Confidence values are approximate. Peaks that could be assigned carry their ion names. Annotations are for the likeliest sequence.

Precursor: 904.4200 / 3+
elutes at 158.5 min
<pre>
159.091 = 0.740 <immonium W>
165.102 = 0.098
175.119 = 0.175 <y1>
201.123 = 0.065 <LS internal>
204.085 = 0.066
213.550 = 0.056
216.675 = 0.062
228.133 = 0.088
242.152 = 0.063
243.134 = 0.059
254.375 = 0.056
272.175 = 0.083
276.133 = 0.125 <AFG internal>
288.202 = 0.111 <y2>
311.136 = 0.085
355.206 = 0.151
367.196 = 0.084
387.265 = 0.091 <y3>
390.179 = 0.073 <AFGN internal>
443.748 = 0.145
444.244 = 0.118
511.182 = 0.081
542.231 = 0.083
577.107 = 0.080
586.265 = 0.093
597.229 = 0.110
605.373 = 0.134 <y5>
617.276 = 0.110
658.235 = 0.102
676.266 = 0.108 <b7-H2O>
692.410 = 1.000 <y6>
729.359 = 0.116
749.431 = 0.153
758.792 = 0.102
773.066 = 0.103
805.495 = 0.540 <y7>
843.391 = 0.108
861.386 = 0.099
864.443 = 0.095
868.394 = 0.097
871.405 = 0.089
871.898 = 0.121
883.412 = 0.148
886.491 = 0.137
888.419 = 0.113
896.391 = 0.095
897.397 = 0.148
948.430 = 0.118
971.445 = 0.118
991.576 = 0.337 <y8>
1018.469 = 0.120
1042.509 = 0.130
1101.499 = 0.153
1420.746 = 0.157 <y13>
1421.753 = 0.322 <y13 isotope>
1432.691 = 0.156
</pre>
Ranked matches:
* EDGSFSAFGNYDPSGSTWLSAFVLR picked at isotope +1 [90%]
Formula: C123H172N30O40; Monoisotopic mass: 2709.2347 Da; Matched intensity: 48%; Cleavages seen: 8 of 24; Source protein: CD109 antigen (CD109, Q6YHK3); Position in protein: 970-994; Measured neutral mass: 2710.238 Da (M+1 peak); Stretches of unproven order: E1-D12, P13-T17, A21-F22

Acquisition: Sampled organism(s): Homo sapiens. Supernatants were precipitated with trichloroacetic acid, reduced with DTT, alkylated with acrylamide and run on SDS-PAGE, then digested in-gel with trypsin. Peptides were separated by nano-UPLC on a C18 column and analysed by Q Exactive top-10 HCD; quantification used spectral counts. Sample details: material: monocyte culture supernatant (secretome); method: SDS-PAGE in-gel digest, nanoLC-MS/MS Q Exactive HCD, label-free. Protease: trypsin. How were the ions fragmented? By HCD.